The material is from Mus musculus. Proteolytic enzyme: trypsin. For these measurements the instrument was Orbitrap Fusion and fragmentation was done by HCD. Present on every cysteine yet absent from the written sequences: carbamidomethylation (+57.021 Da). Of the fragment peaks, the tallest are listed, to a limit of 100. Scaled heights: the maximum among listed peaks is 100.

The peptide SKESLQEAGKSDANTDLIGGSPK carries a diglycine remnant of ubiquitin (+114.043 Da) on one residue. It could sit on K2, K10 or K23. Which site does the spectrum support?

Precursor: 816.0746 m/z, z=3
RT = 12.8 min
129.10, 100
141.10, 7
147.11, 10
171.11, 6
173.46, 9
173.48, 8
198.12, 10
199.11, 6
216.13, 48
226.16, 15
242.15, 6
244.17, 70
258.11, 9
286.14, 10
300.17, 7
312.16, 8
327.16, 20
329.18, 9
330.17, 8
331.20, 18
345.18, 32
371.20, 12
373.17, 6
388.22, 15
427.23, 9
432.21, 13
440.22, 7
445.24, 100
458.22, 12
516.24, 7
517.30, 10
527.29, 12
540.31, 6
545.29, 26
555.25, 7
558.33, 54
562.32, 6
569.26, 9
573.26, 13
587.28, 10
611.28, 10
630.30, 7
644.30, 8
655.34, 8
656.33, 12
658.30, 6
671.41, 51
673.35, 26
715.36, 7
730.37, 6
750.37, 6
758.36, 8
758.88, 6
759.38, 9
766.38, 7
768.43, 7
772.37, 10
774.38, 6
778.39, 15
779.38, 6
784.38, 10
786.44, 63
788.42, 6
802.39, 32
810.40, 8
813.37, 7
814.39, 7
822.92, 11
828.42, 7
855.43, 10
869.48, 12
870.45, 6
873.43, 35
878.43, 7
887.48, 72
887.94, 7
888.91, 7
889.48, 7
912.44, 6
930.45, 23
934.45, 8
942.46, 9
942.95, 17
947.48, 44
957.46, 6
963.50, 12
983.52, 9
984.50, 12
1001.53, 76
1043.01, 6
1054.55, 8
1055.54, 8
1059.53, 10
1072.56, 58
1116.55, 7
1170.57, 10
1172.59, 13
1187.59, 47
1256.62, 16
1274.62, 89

Looking at b2+ at 216.13, b3+ at 345.18 and b8+ at 873.43, the match is with K10, not with K2. There is a fit between y2+ at 244.17, y9+ at 887.48 and y13+ at 1274.62 and K10, and none between y2+ at 244.17, y9+ at 887.48 and y13+ at 1274.62 and K23. The modification is on K10: SKESLQEAGK(gg)SDANTDLIGGSPK.

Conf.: secure
Fragment assignments:
  147.11 y1+
  244.17 y2+
  331.20 y3+
  388.22 y4+
  445.24 y5+
  558.33 y6+
  671.41 y7+
  786.44 y8+
  887.48 y9+
  1001.53 y10+
  1072.56 y11+
  1187.59 y12+
  1274.62 y13+
  758.88 y14++
  822.92 y16++
  216.13 b2+
  345.18 b3+
  432.21 b4+
  545.29 b5+
  673.35 b6+
  802.39 b7+
  873.43 b8+
  930.45 b9+
  1172.59 b10+
  129.10 y1-H2O+
  226.16 y2-H2O+
  427.23 y5-H2O+
  540.31 y6-H2O+
  768.43 y8-H2O+
  869.48 y9-H2O+
  870.45 y9-NH3+
  983.52 y10-H2O+
  984.50 y10-NH3+
  1054.55 y11-H2O+
  1055.54 y11-NH3+
  1170.57 y12-NH3+
  1256.62 y13-H2O+
  750.37 y14-NH3++
  778.39 y15-H2O++
  878.43 y17-H2O++
  942.46 y18-H2O++
  942.95 y18-NH3++
  1043.01 y20-NH3++
  198.12 b2-H2O+
  199.11 b2-NH3+
  327.16 b3-H2O+
  527.29 b5-H2O+
  655.34 b6-H2O+
  656.33 b6-NH3+
  784.38 b7-H2O+
  855.43 b8-H2O+
  912.44 b9-H2O+
  517.30 a5+
  810.40 precursor-NH3+++
  171.11 internal IG
  242.15 internal LQ
  258.11 internal QE
  300.17 internal GK(gg)
  329.18 internal SLQ
  371.20 internal AGK(gg)
  458.22 internal ESLQ
  516.24 internal K(gg)SDA
  759.38 y14++ isotope